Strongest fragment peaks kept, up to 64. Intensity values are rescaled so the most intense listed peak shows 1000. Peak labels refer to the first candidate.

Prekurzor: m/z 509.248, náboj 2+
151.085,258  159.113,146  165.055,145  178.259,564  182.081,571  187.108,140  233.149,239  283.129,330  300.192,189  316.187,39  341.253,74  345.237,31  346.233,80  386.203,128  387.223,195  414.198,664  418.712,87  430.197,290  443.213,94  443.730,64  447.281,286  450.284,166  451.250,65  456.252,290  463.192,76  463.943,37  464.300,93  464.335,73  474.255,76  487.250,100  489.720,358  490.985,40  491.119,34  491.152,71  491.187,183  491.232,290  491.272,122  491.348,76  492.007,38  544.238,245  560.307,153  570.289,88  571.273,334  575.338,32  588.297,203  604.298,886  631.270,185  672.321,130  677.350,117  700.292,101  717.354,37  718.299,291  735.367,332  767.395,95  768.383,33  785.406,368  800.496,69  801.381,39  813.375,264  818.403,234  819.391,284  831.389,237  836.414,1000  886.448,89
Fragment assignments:
- 182.081: y1
- 283.129: y2
- 430.197: y3
- 544.238: y4
- 631.270: y5
- 718.299: y6
- 831.389: y7
- 187.108: b2
- 300.192: b3
- 387.223: b4
- 474.255: b5
- 588.297: b6
- 735.367: b7
- 836.414: b8
- 700.292: y6-H2O
- 813.375: y7-H2O
- 570.289: b6-H2O
- 571.273: b6-NH3
- 717.354: b7-H2O
- 818.403: b8-H2O
- 819.391: b8-NH3
- 159.113: a2
- 560.307: a6
Candidates:
  SVLSSNFTY	confident, 99%
PTMs: none
Monoisotopic mass: 1016.4815 Da
Bond coverage: 7 of 8
Probable co-eluting peptide: AEIEQTITL (2+), giving y2 233.149, y3 346.233, b4 443.213, y4 447.281, y5 575.338, b6 672.321, b7 785.406, b8 886.448

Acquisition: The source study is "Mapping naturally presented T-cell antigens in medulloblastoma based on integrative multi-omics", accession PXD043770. Material from Homo sapiens was analysed. Experimental condition: material: brain tumor tissue; clinical group: medulloblastoma; extract: HLA class I immunoprecipitation (W6/32). Keep in mind that nobody digested this sample with a protease before measuring it. Instrument and fragmentation method: Orbitrap Fusion Lumos, CID.